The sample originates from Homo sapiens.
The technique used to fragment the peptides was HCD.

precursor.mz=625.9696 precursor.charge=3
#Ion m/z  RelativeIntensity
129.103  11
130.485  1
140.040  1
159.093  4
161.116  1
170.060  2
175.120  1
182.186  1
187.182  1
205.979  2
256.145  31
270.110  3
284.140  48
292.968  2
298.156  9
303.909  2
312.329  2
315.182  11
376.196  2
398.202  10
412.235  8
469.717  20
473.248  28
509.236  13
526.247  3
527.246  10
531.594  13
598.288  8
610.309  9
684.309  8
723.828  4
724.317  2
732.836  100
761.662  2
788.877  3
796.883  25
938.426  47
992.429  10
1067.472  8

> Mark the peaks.
* 175.120 = y1 +R
* 376.196 = y3 +NS
* 473.248 = y4 +P
* 610.309 = y5 +H
* 938.426 = y8 +PC(cam)A
* 469.717 = y8++
* 1067.472 = y9 +E
* 684.309 = y12++ +GDK
* 732.836 = y13++ +P
* 796.883 = y14++ +K
* 531.594 = y14+++
* 284.140 = b2 +PW
* 412.235 = b3 +K
* 598.288 = b10++
* 723.828 = y13-H2O++
* 724.317 = y13-NH3++
* 256.145 = a2
* 270.110 = internal PGD
* 315.182 = internal WK
* 398.202 = internal KPGD
* 527.246 = internal PGDKE
* 159.093 = Imm-W

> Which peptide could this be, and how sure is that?
PWKPGDKEPC(cam)AHPNSR
Conf.: 0.99
Other contenders: nothing close